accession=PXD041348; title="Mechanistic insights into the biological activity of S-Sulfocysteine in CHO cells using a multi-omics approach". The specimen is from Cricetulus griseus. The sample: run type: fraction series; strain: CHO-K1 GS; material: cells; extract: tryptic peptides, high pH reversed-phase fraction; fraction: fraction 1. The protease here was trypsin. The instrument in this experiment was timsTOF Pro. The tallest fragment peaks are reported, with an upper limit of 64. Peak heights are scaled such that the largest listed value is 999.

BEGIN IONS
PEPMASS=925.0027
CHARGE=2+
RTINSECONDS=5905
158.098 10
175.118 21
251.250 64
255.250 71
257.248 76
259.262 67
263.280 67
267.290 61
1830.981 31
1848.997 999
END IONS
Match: (+304.21)-NTIEETGILAEQAR
Confidence: 60%
Ions assigned:
* 175.118 = y1
* 1848.997 = parent